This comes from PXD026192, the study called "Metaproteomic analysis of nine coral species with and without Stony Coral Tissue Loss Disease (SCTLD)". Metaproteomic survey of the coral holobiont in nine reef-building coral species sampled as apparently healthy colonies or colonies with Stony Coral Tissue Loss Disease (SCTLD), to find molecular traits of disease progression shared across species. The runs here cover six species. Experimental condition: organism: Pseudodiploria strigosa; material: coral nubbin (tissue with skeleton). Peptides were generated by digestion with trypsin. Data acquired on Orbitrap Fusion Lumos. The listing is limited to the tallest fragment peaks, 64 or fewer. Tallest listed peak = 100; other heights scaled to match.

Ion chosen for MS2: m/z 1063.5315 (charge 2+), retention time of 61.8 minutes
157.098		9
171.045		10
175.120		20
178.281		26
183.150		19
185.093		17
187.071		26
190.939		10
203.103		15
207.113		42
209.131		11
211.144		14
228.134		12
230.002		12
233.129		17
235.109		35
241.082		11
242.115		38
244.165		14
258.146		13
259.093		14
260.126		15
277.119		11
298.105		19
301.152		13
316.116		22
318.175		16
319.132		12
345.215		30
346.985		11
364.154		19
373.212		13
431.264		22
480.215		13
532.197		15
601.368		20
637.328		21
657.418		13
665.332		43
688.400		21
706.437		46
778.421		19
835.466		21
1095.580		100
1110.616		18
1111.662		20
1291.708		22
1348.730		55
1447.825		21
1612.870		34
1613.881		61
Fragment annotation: 318.175 y3 | 431.264 y4 | 601.368 y6 | 688.400 y7 | 835.466 y8 | 1095.580 y10 | 1291.708 y12 | 1348.730 y13 | 235.109 b2 | 364.154 b3 | 301.152 y3-NH3 | 532.197 b5-H2O | 207.113 a2 | 258.146 int(SGI) | 298.105 int(EEG-H2O) | 316.116 int(EEG) | 665.332 int(PYFSGI)
Ranking: {"SFEEGEVGPVPYFSGIINGK": "99%"}
Formula: C98H144N22O31
Precursor mass error: +5.5 ppm
Precursor neutral mass: 2125.048 Da
Stretches of unproven order: S1-F2, E4-V7, P9-V10, P11-Y12, G15-I16, N18-K20